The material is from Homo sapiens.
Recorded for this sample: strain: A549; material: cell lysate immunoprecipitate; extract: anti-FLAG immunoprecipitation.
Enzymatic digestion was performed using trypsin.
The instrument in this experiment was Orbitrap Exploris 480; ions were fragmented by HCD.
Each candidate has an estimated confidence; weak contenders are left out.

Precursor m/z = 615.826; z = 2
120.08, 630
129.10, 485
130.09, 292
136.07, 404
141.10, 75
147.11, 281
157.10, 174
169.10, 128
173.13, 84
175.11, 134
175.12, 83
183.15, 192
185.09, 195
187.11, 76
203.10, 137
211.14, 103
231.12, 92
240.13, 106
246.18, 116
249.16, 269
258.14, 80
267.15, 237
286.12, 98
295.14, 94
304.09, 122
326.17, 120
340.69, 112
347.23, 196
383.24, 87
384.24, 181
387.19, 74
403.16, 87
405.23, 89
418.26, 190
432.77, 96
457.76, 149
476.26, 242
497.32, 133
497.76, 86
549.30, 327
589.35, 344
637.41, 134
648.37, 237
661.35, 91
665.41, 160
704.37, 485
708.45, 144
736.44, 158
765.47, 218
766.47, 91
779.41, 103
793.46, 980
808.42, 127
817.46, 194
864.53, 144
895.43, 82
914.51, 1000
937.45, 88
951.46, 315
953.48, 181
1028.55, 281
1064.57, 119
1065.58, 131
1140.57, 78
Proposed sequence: TTNPLDLAVMR
Probability: 0.99
Mods: none; Elemental formula: C52H91N15O17S; Intensity explained: 28%; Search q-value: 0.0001; Stretches of unproven order: V9-M10
Identified fragments:
mz,ion
175.12,y1
405.23,y3
476.26,y4
589.35,y5
704.37,y6
817.46,y7
914.51,y8
457.76,y8²⁺
1028.55,y9
203.10,b2
185.09,b2-H2O
808.42,b8-H2O
175.11,a2
326.17,internal PLD